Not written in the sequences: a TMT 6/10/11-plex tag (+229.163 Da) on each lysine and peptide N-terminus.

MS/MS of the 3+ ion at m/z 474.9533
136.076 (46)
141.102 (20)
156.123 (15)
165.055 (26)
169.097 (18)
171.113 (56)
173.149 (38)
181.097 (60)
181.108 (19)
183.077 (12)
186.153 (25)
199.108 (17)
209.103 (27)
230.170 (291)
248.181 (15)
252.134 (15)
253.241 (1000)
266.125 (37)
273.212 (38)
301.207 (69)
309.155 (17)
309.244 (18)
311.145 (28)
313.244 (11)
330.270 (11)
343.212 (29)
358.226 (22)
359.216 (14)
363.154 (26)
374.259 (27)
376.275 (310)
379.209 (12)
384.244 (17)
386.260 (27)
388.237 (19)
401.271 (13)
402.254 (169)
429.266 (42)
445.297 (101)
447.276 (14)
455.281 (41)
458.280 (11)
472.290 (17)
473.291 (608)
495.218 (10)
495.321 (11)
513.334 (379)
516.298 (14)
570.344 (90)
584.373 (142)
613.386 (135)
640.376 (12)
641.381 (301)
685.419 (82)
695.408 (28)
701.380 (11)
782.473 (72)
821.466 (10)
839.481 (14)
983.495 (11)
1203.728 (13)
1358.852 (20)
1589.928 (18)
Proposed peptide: ATAPAPTAHK [99%]
Chemical formula: C58[13C]8H109N15[15N]2O17
Error: -1.1 ppm
Matched intensity: 65%
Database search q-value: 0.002
Measured neutral mass: 1421.838 Da
Termini: one end was not made by the enzyme
Residues the ladder does not order: none
Identified fragments: [(376.28, "y1"), (513.33, "y2"), (584.37, "y3"), (685.42, "y4"), (343.21, "y4 2+"), (782.47, "y5"), (301.21, "b1"), (402.25, "b2"), (473.29, "b3"), (570.34, "b4"), (641.38, "b5"), (839.48, "b7"), (495.32, "y2-H2O"), (384.24, "b2-H2O"), (455.28, "b3-H2O"), (821.47, "b7-H2O"), (273.21, "a1"), (374.26, "a2"), (445.30, "a3"), (613.39, "a5"), (141.10, "int. AP-CO"), (169.10, "int. AP"), (171.11, "int. PT-CO"), (181.10, "int. PT-H2O"), (181.11, "int. AH-CO"), (199.11, "int. PT"), (209.10, "int. AH"), (230.17, "intact tag")]

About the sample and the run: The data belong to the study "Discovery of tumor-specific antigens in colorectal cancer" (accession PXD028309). Sample origin: Homo sapiens. Experimental condition: material: colon tissue (tumor and matched normal adjacent tissue); clinical group: colorectal cancer patient; extract: MHC class I immunoprecipitation (W6/32); tmt channels: normal adjacent tissue (126) and tumor (127N). The protease here was trypsin. Note that the instrument was Orbitrap Exploris 480.